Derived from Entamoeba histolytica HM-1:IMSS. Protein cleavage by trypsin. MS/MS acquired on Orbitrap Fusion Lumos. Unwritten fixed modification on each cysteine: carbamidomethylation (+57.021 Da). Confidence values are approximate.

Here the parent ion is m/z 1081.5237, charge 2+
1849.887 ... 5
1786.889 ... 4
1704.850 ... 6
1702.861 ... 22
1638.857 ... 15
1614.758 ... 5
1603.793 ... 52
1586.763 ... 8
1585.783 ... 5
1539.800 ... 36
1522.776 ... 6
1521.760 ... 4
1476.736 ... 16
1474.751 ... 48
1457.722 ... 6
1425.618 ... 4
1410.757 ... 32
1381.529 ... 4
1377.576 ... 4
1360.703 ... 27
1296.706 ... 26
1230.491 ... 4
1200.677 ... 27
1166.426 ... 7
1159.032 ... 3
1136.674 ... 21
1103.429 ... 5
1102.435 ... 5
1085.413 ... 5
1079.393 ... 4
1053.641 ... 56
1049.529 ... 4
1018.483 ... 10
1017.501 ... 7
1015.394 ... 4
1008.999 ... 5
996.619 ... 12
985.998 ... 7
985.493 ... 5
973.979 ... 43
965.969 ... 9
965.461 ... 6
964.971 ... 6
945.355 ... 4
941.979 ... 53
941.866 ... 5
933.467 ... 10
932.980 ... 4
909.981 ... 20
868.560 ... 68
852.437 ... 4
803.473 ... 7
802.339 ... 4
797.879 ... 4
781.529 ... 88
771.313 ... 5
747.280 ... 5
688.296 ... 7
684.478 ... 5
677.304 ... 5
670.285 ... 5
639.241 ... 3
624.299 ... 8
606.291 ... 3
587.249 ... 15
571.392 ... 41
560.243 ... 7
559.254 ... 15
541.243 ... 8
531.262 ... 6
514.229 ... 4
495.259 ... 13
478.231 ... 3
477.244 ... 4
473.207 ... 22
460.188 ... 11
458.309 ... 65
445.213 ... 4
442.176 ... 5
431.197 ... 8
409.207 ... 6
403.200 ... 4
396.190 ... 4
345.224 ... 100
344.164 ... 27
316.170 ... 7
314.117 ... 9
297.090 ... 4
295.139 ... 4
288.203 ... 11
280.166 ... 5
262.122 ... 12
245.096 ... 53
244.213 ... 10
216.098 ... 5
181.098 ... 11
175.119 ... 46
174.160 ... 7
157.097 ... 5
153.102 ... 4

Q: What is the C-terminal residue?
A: Arginine, R.

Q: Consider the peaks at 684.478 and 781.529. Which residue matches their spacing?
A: That is a gap of 97.051, so it matches proline (P) (residue mass 97.053).

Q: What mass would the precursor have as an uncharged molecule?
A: 2161.033 Da; that is (m/z − 1.00728) times 2.

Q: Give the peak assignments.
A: [(175.119, "y(1)"), (288.203, "y(2)"), (345.224, "y(3)"), (458.309, "y(4)"), (571.392, "y(5)"), (684.478, "y(6)"), (781.529, "y(7)"), (868.560, "y(8)"), (996.619, "y(9)"), (1053.641, "y(10)"), (1200.677, "y(11)"), (1360.703, "y(12)"), (1474.751, "y(13)"), (1603.793, "y(14)"), (1702.861, "y(15)"), (1849.887, "y(16)"), (973.979, "y(17)++"), (1017.501, "y(18)++"), (216.098, "b(3)"), (460.188, "b(5)"), (559.254, "b(6)"), (688.296, "b(7)"), (802.339, "b(8)"), (1166.426, "b(11)"), (1381.529, "b(13)"), (1136.674, "y(11)-CH4SO"), (1296.706, "y(12)-CH4SO"), (1410.757, "y(13)-CH4SO"), (1457.722, "y(13)-NH3"), (1539.800, "y(14)-CH4SO"), (1585.783, "y(14)-H2O"), (1586.763, "y(14)-NH3"), (1638.857, "y(15)-CH4SO"), (941.979, "y(17)-CH4SO++"), (964.971, "y(17)-H2O++"), (965.461, "y(17)-NH3++"), (985.493, "y(18)-CH4SO++"), (295.139, "b(4)-H2O"), (396.190, "b(5)-CH4SO"), (442.176, "b(5)-H2O"), (495.259, "b(6)-CH4SO"), (541.243, "b(6)-H2O"), (624.299, "b(7)-CH4SO"), (670.285, "b(7)-H2O"), (1102.435, "b(11)-CH4SO"), (1230.491, "b(12)-CH4SO"), (531.262, "a(6)"), (1049.529, "p-CH4SO++"), (245.096, "internal-PM[Oxidation]"), (344.164, "internal-PM[Oxidation]V"), (431.197, "internal-SPM[Oxidation]V"), (473.207, "internal-PM[Oxidation]VE"), (587.249, "internal-PM[Oxidation]VEN"), (747.280, "internal-PM[Oxidation]VENC"), (965.969, "y(17)-NH3++ 13C"), (985.998, "y(18)-CH4SO++ 13C"), (1103.429, "b(11)-CH4SO 13C")]

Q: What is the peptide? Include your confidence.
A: GASPM[Oxidation]VENCM[Oxidation]GQSPLLLGIR (confidence 0.99)

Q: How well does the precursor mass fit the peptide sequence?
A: By calculation the m/z is 1081.5238, which means an error of -0.1 ppm.